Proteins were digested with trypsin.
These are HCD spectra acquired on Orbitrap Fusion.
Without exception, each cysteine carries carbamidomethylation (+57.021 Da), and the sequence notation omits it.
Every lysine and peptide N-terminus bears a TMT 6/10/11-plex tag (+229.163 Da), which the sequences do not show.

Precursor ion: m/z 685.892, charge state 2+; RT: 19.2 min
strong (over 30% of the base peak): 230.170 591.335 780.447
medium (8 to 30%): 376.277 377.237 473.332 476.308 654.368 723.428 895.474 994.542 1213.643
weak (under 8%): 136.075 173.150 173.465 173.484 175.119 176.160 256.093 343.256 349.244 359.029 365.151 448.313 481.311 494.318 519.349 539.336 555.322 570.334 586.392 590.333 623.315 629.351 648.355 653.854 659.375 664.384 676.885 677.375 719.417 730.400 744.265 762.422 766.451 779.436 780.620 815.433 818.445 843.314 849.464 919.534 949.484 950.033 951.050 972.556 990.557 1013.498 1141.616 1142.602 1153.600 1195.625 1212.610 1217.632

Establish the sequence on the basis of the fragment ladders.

Precursor at m/z 685.892 and 2+, hence neutral mass 1369.769 Da.

y series | from C-terminus | start H2O + H+ (19.018):
y1 376.277: +357.259 = K(+229.16)
y2 539.336: +163.059 = Y
y4 723.428: +184.092 = a mass that would fit P + S
y5 780.447: +57.019 = G
y6 895.474: +115.027 = a mass that would fit D
y7 994.542: +99.068 = V
Between the last y ion and the whole peptide (MH+): 376.23 = F with the terminal +229.16

b series from the N-terminal end, starting value H+ (1.007):
b1 377.237: +376.230 = F with the terminal +229.16
b2 476.308: +99.071 = V
b3 591.335: +115.027 = a mass that would fit D
b4 648.355: +57.020 = G

These steps get as far as FV[gap 115.027]G[gap 184.092]YK, leaving the gaps open.

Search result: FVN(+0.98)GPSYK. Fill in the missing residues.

The gap of 115.027 is N(+0.98), calculated 115.027.
The gap of 184.092 is PS, calculated 184.085.
Peptide mass: 1369.765 Da (calculated).

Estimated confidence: 0.99
Interpreted peaks: y1 at 376.277, y2 at 539.336, y4 at 723.428, y5 at 780.447, y6 at 895.474, y7 at 994.542, b1 at 377.237, b2 at 476.308, b3 at 591.335, b4 at 648.355, a1 at 349.244, a2 at 448.313, parent-H2O²⁺ at 676.885, parent-NH3²⁺ at 677.375, immonium Y at 136.075, tag ion at 230.170